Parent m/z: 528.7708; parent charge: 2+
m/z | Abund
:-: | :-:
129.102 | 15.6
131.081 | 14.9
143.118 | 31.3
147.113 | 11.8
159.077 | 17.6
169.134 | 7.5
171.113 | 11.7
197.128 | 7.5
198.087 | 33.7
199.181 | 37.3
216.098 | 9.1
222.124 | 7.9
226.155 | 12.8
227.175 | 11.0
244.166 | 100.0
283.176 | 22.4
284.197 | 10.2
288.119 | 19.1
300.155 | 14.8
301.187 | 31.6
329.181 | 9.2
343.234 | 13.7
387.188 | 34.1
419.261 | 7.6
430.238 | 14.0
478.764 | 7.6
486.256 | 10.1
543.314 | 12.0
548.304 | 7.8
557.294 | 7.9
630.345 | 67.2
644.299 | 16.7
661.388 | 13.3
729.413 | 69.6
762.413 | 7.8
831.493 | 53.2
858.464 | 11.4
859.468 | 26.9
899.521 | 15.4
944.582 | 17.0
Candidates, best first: {"LGEIPGADER": 0.90}
PTMs: none; Formula: C44H73N13O17; Error: +2.2 ppm; Matched intensity: 9%; Protein match: Pirin (DPMN_080106, A0A9D3YUH9); Residues: 283-292; Residues the ladder does not order: L1-G2, P5-R10
Ion assignments: 143.12 a2, 171.11 b2, 300.16 b3, 644.30 y6
Probable second peptide in the scan: GTGIVSAEVPK, 2+, precursor 529.30. Ions: 147.11 y1, 159.08 b2, 216.10 b3, 244.17 y2, 329.18 b4, 343.23 y3, 543.31 y5, 630.35 y6, 729.41 y7, 899.52 y9

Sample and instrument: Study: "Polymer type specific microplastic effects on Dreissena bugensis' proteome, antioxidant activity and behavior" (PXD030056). The sample was taken from Dreissena rostriformis bugensis. Sample conditions: material: digestive gland. The peptides result from digestion with trypsin. Analysis was carried out on Q Exactive HF-X.